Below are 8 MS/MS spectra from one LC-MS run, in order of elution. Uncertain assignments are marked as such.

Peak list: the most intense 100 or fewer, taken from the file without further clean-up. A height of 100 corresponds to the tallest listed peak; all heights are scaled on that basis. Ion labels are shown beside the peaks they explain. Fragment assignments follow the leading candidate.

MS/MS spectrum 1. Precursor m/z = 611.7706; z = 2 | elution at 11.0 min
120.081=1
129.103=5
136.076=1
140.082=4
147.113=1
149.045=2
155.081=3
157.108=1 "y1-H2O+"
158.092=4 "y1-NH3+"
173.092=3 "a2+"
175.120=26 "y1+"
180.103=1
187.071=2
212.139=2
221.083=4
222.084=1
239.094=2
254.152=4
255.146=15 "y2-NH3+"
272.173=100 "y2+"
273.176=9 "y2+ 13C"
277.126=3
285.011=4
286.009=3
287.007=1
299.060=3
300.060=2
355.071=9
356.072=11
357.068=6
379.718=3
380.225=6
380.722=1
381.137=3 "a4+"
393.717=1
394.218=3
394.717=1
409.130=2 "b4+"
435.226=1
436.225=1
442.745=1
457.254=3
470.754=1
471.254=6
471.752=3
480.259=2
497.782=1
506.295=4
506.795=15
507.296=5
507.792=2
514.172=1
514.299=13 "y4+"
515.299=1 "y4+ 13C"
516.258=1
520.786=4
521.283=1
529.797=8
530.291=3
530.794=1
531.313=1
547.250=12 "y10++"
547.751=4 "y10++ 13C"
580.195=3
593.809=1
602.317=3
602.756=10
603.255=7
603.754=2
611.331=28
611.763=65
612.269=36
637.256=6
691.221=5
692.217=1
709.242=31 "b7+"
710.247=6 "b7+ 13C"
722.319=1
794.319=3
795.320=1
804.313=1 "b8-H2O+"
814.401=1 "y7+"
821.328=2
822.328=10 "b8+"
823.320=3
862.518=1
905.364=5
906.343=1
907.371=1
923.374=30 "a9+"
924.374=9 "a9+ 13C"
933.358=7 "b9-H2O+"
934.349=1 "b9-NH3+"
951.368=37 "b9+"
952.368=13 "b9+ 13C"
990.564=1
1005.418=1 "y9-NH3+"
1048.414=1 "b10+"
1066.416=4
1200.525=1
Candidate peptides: {"EAGEQGDIEPR with a sodium ion in place of a proton (+21.982 Da) (unlocalised)": 0.90}
From protein: Ras GTPase-activating protein-binding protein 1 (G3BP1, Q13283)
Location: 321-331
Organism: Homo sapiens

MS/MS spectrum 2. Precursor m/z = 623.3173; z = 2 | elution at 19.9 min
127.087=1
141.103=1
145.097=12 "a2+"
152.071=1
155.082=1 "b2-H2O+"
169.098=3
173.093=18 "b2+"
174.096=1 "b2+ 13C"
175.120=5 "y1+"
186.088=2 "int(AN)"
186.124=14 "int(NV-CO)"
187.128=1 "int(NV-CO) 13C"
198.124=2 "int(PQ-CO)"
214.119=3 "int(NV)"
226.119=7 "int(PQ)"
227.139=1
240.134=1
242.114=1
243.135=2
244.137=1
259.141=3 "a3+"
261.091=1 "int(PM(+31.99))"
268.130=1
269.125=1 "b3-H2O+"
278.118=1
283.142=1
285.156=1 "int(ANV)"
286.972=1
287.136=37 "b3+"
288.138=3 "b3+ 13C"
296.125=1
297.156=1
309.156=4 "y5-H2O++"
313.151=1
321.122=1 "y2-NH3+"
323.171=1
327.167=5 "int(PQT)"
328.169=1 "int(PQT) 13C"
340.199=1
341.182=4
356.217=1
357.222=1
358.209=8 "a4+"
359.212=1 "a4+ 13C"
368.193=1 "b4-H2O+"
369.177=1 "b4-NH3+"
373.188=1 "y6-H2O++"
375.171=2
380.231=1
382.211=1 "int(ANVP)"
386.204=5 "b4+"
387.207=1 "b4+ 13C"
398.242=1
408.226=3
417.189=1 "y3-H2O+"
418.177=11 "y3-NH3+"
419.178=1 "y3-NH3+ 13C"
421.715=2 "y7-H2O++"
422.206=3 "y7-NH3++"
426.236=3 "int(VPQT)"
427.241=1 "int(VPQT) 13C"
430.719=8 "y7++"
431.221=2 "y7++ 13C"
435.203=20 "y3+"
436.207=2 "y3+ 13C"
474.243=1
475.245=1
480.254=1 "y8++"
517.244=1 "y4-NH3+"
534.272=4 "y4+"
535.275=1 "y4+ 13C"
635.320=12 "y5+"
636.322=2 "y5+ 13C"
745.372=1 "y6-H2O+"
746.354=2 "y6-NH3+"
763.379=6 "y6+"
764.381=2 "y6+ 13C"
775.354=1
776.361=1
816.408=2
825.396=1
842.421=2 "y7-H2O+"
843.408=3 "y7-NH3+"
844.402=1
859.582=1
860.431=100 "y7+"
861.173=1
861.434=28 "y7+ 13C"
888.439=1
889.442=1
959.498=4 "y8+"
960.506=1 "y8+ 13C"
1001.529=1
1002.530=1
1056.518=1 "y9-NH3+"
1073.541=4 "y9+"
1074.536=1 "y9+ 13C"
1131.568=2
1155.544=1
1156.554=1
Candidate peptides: {"TANVPQTVPM(+31.99)R": 0.85, "something else": 0.15}
Elemental formula: C51H88N16O18S
Matched intensity: 89%
Bonds covered: 8 of 10
From protein: Transcriptional coactivator YAP1 (YAP1, P46937)
Location: 77-87
Organism: Homo sapiens

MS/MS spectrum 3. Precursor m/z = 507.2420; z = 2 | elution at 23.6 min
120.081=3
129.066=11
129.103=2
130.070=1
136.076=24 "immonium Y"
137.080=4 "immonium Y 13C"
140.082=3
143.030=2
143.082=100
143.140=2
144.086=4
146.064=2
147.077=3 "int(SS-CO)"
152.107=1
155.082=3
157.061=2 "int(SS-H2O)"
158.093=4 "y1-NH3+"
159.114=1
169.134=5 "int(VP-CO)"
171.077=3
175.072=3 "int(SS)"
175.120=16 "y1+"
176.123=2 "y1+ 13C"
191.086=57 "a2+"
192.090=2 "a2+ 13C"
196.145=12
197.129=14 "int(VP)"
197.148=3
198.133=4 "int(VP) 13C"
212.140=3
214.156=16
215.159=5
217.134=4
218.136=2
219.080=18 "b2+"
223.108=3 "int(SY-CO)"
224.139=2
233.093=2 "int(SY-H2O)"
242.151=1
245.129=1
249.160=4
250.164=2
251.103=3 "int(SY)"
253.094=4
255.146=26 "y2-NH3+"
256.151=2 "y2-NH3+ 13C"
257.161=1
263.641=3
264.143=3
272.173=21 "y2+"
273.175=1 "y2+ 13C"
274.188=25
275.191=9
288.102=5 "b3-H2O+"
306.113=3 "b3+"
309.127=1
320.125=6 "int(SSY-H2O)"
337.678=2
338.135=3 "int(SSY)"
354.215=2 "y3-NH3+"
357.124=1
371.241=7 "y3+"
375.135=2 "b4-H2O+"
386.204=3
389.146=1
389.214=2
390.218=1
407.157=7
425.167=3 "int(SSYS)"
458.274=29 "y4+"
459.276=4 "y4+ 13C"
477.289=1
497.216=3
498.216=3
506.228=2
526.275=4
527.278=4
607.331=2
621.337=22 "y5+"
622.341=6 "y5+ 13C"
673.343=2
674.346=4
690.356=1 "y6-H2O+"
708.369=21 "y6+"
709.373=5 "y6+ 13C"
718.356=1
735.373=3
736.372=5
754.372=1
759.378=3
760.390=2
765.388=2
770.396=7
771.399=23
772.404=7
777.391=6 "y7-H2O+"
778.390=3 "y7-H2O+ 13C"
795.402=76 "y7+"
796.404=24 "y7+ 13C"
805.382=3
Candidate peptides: {"SMSSYSVPR": 0.99}
Elemental formula: C42H68N12O15S
Matched intensity: 57%
Bonds covered: 7 of 8
From protein: Transcriptional coactivator YAP1 (YAP1, P46937)
Location: 403-411
Organism: Homo sapiens

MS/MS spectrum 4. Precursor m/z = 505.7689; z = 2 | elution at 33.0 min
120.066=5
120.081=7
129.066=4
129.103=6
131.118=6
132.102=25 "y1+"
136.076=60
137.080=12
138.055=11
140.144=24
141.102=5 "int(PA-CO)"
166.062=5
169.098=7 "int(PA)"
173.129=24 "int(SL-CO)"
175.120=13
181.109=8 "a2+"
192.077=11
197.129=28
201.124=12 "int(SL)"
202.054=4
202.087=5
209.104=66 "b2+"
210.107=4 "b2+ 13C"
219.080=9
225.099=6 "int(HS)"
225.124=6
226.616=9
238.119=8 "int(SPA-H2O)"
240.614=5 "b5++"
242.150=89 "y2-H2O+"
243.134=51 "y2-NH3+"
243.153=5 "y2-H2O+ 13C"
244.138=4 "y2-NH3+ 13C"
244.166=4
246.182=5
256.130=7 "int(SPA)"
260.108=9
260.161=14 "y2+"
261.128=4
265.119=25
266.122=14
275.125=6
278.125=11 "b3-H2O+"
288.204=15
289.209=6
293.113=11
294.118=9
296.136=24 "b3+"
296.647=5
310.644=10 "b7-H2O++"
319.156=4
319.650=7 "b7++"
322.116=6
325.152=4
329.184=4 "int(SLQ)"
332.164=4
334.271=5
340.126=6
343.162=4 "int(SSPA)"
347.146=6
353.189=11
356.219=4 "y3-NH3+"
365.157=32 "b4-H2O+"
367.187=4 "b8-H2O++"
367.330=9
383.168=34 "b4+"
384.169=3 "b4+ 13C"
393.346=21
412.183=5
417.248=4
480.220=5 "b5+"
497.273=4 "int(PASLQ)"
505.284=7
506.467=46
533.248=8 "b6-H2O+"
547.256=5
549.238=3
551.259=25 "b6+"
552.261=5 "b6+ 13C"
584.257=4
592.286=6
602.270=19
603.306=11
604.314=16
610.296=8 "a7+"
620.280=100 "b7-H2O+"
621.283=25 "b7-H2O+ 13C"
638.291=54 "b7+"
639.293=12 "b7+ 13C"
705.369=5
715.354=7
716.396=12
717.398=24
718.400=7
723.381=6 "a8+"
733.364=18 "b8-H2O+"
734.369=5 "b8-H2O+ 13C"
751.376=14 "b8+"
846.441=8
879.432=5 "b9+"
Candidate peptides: {"AHSSPASLQL": 0.99}
Elemental formula: C43H71N13O15
Matched intensity: 56%
Bonds covered: 8 of 9
From protein: Transcriptional coactivator YAP1 (YAP1, P46937)
Location: 125-134
Organism: Homo sapiens

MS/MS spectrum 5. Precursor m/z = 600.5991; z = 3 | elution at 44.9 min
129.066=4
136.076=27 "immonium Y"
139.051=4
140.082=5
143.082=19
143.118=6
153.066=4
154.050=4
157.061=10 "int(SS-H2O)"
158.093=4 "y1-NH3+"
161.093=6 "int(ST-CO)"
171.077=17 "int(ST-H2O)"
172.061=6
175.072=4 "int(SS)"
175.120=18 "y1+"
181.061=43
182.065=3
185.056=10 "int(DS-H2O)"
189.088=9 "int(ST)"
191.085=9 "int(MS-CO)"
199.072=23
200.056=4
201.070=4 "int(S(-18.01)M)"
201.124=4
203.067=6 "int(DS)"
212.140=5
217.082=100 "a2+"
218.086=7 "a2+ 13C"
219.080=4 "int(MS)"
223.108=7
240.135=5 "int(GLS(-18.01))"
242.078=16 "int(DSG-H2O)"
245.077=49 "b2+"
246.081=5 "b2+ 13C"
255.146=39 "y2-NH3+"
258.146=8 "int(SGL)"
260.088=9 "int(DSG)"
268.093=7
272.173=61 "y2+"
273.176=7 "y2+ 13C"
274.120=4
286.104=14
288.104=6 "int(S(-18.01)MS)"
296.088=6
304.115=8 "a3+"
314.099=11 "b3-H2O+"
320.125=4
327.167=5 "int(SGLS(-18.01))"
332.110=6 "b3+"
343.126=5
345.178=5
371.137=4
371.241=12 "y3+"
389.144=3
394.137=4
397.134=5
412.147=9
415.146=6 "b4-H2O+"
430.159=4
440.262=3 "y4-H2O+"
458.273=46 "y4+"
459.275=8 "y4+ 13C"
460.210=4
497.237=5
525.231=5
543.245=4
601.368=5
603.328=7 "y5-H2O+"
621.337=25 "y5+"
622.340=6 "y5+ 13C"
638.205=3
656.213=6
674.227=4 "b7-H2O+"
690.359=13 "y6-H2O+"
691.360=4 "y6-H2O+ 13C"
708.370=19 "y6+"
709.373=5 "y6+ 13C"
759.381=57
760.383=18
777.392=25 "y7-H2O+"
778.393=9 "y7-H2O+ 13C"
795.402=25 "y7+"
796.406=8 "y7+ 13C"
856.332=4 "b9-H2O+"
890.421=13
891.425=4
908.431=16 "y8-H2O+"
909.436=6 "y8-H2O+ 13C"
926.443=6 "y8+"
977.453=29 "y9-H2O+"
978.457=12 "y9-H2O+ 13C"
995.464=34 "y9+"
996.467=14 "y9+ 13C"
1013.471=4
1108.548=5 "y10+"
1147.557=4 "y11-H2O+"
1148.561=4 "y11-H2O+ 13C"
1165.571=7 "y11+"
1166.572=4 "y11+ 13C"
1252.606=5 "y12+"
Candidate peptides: {"DESTDSGLS(-18.01)MSSYSVPR": 0.65, "DESTDSGLSMS(-18.01)SYSVPR": 0.05, "DEST(-18.01)DSGLSMSSYSVPR": 0.05, "something else": 0.25}

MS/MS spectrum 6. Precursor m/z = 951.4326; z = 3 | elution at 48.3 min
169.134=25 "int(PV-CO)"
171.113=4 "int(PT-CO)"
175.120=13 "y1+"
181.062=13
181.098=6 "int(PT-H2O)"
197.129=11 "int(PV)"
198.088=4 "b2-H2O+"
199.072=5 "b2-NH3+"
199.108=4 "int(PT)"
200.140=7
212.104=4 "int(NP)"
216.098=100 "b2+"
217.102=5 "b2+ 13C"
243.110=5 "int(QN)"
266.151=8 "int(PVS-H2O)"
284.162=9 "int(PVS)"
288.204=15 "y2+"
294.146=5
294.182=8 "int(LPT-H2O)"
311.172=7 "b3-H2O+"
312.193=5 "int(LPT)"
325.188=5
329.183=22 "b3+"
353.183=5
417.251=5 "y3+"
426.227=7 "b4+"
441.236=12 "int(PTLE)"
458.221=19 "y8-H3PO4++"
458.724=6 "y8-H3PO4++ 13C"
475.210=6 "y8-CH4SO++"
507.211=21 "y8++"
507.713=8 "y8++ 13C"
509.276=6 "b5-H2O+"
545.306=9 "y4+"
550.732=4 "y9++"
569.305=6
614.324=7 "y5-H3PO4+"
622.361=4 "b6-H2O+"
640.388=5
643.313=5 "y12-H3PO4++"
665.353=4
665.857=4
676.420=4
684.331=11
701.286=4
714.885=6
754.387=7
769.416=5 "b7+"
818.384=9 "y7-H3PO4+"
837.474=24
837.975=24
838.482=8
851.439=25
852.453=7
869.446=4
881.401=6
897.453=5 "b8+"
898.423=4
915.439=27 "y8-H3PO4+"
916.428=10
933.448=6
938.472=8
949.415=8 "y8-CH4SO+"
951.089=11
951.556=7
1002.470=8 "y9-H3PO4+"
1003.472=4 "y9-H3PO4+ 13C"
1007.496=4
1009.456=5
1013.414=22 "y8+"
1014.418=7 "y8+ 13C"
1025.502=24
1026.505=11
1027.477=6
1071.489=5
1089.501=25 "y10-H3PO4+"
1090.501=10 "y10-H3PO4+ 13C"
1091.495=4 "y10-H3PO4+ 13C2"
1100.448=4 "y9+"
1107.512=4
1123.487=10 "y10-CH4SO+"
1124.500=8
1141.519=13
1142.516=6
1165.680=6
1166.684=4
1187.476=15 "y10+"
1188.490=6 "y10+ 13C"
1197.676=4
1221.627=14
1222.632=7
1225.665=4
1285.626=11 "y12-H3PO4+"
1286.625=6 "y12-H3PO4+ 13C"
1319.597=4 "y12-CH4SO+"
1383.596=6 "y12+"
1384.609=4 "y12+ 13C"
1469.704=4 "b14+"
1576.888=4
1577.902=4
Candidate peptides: {"SQLPTLEQDGGTQNPVSSPGM(+15.99)S(+79.97)QELR": 0.98}
Elemental formula: C113H187N34O48PS
Matched intensity: 62%
Bonds covered: 13 of 25
From protein: Transcriptional coactivator YAP1 (YAP1, P46937)
Location: 350-375
Organism: Homo sapiens

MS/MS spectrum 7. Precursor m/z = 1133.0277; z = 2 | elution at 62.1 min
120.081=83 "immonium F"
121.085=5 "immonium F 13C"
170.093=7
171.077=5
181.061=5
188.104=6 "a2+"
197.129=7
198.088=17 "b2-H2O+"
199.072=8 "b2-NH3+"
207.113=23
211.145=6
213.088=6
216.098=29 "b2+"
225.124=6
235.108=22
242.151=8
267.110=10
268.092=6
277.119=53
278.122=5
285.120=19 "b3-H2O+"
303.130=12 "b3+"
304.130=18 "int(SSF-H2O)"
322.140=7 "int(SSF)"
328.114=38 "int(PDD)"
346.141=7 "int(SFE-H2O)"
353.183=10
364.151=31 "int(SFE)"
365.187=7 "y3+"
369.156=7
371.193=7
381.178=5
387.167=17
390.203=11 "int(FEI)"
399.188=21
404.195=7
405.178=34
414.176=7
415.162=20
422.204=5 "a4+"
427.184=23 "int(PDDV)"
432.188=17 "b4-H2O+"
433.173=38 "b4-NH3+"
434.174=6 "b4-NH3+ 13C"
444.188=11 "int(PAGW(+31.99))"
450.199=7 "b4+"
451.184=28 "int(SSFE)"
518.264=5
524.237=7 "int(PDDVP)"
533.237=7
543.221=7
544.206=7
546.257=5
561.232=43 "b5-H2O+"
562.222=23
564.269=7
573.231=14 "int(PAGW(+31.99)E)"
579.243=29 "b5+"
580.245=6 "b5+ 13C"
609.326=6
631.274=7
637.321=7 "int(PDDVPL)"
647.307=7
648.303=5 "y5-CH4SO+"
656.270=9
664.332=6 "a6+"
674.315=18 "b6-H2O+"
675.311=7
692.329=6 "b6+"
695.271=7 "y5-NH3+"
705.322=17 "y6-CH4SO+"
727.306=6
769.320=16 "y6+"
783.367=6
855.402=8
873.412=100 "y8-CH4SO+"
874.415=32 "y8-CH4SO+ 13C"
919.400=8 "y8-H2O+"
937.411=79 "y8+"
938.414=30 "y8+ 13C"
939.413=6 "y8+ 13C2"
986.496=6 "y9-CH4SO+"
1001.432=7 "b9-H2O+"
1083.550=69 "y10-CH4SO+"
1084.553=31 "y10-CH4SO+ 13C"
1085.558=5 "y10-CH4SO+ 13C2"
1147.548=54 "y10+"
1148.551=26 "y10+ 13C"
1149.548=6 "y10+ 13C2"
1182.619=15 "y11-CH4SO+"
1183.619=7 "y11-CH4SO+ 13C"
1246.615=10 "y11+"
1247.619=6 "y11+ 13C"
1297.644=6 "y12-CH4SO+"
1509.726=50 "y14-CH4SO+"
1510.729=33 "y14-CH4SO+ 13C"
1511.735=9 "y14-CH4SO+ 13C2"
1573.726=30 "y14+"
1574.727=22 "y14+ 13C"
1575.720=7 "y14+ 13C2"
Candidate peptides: {"QSSFEIPDDVPLPAGW(+31.99)EM(+15.99)AK": 0.85, "something else": 0.15}
Elemental formula: C100H149N23O35S
Matched intensity: 75%
Bonds covered: 10 of 19
From protein: Transcriptional coactivator YAP1 (YAP1, P46937)
Location: 162-181
Organism: Homo sapiens

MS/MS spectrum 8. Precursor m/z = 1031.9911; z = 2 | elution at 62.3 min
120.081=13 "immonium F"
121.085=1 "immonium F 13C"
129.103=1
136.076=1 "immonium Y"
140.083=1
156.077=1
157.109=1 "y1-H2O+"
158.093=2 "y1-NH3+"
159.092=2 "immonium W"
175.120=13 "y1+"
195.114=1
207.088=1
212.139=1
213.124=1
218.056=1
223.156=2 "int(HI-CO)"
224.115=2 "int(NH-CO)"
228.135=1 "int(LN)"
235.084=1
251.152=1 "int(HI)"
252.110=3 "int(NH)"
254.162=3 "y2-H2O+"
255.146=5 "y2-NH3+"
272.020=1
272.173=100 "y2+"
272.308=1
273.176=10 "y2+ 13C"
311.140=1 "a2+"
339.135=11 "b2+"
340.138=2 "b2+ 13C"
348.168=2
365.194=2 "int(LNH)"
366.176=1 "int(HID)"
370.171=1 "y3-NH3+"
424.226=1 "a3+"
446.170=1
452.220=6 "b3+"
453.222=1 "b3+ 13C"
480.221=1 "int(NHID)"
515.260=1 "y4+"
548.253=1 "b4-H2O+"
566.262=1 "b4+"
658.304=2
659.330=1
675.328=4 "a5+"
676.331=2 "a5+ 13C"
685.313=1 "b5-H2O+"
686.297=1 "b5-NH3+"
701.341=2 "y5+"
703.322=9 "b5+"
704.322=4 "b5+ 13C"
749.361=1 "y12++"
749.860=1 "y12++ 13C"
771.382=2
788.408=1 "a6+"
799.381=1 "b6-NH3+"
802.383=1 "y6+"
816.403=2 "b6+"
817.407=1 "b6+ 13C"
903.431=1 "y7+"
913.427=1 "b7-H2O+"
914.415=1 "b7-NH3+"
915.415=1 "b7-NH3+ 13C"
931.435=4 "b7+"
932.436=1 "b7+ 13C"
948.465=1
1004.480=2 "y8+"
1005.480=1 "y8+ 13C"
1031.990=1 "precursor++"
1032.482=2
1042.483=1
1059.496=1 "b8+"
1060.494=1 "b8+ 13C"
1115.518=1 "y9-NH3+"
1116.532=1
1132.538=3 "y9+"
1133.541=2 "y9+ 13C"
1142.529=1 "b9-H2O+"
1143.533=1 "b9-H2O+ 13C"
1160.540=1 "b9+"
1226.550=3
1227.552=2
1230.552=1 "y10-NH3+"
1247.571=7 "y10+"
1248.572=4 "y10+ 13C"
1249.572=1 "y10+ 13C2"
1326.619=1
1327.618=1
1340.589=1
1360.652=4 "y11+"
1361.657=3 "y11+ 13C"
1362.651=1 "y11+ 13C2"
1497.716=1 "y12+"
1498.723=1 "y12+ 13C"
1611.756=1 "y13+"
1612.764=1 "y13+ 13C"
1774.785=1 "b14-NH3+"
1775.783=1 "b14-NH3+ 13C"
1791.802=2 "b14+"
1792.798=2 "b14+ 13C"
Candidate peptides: {"(+27.99)-YFLNHIDQTTTWQDPR": 0.85, "something else": 0.15}
Elemental formula: C93H131N25O29
Matched intensity: 91%
Bonds covered: 13 of 15
From protein: Transcriptional coactivator YAP1 (YAP1, P46937)
Location: 188-203
Organism: Homo sapiens

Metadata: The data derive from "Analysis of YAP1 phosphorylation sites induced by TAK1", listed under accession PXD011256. Sample from Homo sapiens. The sample: strain: HEK293T; material: cells; genotype: Flag-YAP with HA-TAK1 overexpression; extract: anti-Flag immunoprecipitate (YAP). Protein cleavage by trypsin. Measured on LTQ Orbitrap Elite (HCD).